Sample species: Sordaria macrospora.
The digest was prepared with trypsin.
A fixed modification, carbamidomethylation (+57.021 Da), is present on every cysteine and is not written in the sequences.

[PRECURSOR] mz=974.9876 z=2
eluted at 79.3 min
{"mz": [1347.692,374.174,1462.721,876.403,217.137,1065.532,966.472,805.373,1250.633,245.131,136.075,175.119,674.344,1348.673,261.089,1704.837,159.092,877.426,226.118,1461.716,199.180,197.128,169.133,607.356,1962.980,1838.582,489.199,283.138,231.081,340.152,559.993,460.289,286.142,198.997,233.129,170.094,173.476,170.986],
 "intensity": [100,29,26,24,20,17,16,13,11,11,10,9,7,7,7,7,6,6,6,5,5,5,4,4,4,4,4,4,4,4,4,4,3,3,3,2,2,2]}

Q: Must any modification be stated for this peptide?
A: No, none.

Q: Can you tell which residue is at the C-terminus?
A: Arginine, R.

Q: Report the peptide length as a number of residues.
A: It contains 17 residues.

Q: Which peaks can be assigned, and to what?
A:
175.119	y1
460.289	y4
607.356	y5
966.472	y8
1250.633	y11
1347.692	y12
674.344	y12++
1462.721	y13
1704.837	y15
245.131	b2
374.174	b3
217.137	a2
261.089	int(ME)
283.138	int(PGQ)
489.199	int(MEID)

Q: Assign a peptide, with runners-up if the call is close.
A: IMEIDPGQVETEFSVVR
Confidence: 99%

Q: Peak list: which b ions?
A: b2 and b3.

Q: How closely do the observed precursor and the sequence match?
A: The error is -0.3 ppm, given a calculated m/z of 974.9879.

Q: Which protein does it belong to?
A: Oxidoreductase (SMACR_03789, A0A8S9A365), residues 305 to 321.